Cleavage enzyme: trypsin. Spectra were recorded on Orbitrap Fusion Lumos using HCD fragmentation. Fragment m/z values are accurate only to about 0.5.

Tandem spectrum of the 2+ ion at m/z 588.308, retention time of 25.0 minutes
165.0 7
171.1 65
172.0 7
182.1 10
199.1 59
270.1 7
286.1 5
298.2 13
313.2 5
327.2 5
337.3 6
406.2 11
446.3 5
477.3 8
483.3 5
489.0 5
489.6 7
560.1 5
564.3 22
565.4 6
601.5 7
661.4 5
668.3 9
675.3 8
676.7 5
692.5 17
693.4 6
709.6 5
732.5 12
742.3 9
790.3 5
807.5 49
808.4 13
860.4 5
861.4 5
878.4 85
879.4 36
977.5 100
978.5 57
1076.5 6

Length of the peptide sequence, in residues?
11 amino acid residues.

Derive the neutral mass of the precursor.
1174.601 Da, obtained as 2 × (m/z − 1.00728).

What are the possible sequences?
1. VVVADQSAC(+57.02)VK - 99%

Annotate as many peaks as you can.
977.5 (y9), 878.4 (y8), 171.1 (a2), 199.1 (b2), 978.5 (y9 iso1), 807.5 (y7), 879.4 (y8 iso1), 564.3 (y5), 692.5 (y6), 808.4 (y7 iso1), 298.2 (b3), 406.2 (y3), 477.3 (y4), 675.3 (y6-NH3), 270.1 (a3), 565.4 (y5 iso1), 1076.5 (y10), 693.4 (y6 iso1), 861.4 (y8-NH3), 790.3 (y7-NH3), 860.4 (y8-H2O)

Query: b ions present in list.
b2 and b3.

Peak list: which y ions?
y3, y4, y5, y6, y7, y8, y9 and y10.

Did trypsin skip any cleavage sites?
No missed sites.